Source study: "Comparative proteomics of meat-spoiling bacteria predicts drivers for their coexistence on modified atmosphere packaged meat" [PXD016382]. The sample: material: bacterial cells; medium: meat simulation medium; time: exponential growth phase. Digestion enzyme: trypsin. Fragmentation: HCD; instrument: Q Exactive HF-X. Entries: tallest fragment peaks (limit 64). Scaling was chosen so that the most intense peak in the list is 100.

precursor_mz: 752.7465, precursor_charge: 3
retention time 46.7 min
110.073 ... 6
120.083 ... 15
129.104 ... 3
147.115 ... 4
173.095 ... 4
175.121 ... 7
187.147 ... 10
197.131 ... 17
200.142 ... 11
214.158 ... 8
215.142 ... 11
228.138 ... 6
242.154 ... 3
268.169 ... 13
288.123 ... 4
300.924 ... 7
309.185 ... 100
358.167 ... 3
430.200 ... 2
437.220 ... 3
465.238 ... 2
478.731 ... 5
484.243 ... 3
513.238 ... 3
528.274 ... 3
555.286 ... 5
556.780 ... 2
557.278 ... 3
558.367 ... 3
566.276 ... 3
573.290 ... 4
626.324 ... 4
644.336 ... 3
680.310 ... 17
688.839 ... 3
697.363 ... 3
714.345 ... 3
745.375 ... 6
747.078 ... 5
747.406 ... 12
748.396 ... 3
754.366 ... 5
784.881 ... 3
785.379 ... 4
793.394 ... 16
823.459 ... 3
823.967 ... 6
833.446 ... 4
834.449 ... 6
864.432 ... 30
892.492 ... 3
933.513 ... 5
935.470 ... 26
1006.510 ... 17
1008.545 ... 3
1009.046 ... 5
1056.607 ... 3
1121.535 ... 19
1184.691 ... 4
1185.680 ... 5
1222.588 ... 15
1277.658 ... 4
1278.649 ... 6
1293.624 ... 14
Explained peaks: 147.115 = y1 +K, 558.367 = y5, 1056.607 = y11, 1184.691 = y13 +GA, 823.459 = y18++, 242.154 = b2 +QI, 793.394 = b17++, 129.104 = y1-H2O, 478.731 = b9-NH3++, 528.274 = b10-NH3++, 556.780 = b11-NH3++, 784.881 = b17-NH3++, 214.158 = a2, 747.078 = p-NH3+++, 110.073 = H immonium, 557.278 = b11-NH3++ isotope, 785.379 = b17-NH3++ isotope
Potential peptides: {"QITMHPGAHVGAGADAAIAQIVK": "90%"}
Mods: none; Mass error: +14.7 ppm; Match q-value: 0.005; Protein match: Probable endonuclease 4 (nfo, A0AAW9K0E1); Organism: Carnobacterium maltaromaticum